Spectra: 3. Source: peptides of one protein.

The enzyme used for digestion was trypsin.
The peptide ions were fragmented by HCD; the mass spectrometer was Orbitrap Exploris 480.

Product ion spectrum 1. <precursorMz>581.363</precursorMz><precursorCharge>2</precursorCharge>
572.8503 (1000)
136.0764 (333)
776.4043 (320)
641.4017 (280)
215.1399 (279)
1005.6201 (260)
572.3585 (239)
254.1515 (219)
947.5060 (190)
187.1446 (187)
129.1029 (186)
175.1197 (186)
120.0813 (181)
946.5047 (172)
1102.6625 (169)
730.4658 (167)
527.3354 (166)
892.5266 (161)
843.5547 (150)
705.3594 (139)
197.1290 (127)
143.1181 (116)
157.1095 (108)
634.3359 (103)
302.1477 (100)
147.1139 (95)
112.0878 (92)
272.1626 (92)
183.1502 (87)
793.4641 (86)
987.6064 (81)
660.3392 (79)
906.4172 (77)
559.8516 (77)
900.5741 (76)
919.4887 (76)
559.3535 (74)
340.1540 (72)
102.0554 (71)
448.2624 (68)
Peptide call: RIVFTLIGSR - 0.99
Marked peaks: y1 at 175.1197; y7 at 793.4641; y8 at 892.5266; y9 at 1005.6201; b6 at 730.4658; b7 at 843.5547; b8 at 900.5741; b9 at 987.6064; y1-H2O at 157.1095; y3-NH3 at 302.1477; y5-H2O at 527.3354; precursor-H2O 2+ at 572.3585; precursor-NH3 2+ at 572.8503; imm R-NH3 at 112.0878; imm F at 120.0813
Probably co-isolated: LTGIAAADMLGK (2+), giving y1 at 147.1139; b2 at 215.1399; b3 at 272.1626; y4 at 448.2624; y8 at 776.4043; y10 at 946.5047

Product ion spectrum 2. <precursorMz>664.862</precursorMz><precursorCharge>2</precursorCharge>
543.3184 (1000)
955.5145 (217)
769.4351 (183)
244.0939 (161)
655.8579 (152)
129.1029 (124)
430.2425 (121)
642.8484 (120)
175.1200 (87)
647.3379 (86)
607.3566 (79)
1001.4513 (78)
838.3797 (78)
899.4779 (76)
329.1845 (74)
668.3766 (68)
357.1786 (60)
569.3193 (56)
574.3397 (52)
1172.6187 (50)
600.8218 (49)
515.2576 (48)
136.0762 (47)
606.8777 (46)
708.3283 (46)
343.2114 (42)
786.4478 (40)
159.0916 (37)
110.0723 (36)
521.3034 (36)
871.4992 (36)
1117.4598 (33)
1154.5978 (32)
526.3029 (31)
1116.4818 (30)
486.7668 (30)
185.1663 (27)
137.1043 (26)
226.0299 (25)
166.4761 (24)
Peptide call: GADIWTVRPTGR - 0.99
Marked peaks: y1 at 175.1200; y4 at 430.2425; y6 2+ at 343.2114; y8 2+ at 486.7668; y9 2+ at 543.3184; y10 2+ at 600.8218; b3 at 244.0939; b4 at 357.1786; b8 at 899.4779; b11 at 1154.5978; y5-NH3 at 569.3193; y6-NH3 at 668.3766; y7-NH3 at 769.4351; y8-NH3 at 955.5145; a4 at 329.1845; precursor-H2O 2+ at 655.8579; imm W at 159.0916

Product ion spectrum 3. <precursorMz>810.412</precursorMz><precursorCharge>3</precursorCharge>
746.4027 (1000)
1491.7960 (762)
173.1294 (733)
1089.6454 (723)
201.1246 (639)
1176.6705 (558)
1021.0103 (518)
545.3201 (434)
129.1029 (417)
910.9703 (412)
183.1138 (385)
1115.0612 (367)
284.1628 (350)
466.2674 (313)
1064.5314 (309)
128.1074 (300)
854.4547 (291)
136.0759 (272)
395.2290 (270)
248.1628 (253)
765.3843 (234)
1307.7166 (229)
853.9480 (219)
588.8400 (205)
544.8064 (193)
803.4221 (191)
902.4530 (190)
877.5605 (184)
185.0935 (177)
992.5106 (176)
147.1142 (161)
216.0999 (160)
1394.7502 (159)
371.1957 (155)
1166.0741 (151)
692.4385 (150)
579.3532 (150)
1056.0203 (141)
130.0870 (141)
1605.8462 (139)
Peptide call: VTTSGYNTNPSMSPDGKLIAFTK - 0.99
Marked peaks: y1 at 147.1142; y2 at 248.1628; y3 at 395.2290; y4 at 466.2674; y5 at 579.3532; y6 at 692.4385; y8 at 877.5605; y10 at 1089.6454; y10 2+ at 545.3201; y11 at 1176.6705; y11 2+ at 588.8400; y12 at 1307.7166; y13 at 1394.7502; y14 at 1491.7960; y14 2+ at 746.4027; y15 at 1605.8462; y15 2+ at 803.4221; y16 2+ at 853.9480; y17 2+ at 910.9703; y18 2+ at 992.5106; y19 2+ at 1021.0103; y20 2+ at 1064.5314; y21 2+ at 1115.0612; b2 at 201.1246; y1-H2O at 129.1029; y1-NH3 at 130.0870; y17-NH3 2+ at 902.4530; y20-NH3 2+ at 1056.0203; b2-H2O at 183.1138; b3-H2O at 284.1628; b4-H2O at 371.1957; a2 at 173.1294; internal PS at 185.0935; internal NT at 216.0999; imm Y at 136.0759; y16 2+ 13C at 854.4547

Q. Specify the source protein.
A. Translocation protein TolB (C3Y92_14110, A0A4P6HM55, Solidesulfovibrio carbinolicus).

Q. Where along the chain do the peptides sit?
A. GADIWTVRPTGR (189-200), RIVFTLIGSR (225-234), VTTSGYNTNPSMSPDGKLIAFTK (337-359).

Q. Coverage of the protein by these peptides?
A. The peptides include 45 of the 441 residues of the protein (10%).